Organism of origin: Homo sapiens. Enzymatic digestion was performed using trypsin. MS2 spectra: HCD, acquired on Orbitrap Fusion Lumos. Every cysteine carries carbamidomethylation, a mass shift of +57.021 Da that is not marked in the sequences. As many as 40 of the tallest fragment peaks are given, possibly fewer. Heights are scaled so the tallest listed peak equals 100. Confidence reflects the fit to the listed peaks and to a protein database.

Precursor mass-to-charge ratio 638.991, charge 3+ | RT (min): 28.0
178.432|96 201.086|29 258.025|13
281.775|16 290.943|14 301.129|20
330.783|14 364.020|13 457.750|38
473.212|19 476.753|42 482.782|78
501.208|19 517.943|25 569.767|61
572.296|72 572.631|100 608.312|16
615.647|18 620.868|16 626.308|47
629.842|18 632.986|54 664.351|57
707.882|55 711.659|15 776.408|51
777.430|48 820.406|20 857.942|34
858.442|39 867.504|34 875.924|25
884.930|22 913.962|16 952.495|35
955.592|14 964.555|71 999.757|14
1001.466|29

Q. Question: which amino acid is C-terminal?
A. Lysine (K)

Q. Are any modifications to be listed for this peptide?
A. No reportable modification.

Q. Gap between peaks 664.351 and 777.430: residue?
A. Gap: 113.079 | Match: leucine or isoleucine (L/I) | Residue mass: 113.084

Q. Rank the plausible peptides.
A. AEYHAKATEHLSTLSEK (prob. 0.99)

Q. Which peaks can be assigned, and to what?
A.
* 664.351 = y6
* 777.430 = y7
* 457.750 = y8²⁺
* 608.312 = y11²⁺
* 707.882 = y13²⁺
* 776.408 = y14²⁺
* 517.943 = y14³⁺
* 857.942 = y15²⁺
* 572.296 = y15³⁺
* 201.086 = b2
* 501.208 = b4
* 1001.466 = b9
* 569.767 = b10²⁺
* 626.308 = b11²⁺
* 820.406 = b15²⁺
* 884.930 = b16²⁺
* 875.924 = b16-H2O²⁺
* 473.212 = a4
* 632.986 = precursor-H2O³⁺
* 301.129 = int(YH)
* 572.631 = y15³⁺ isotope
* 858.442 = y15²⁺ isotope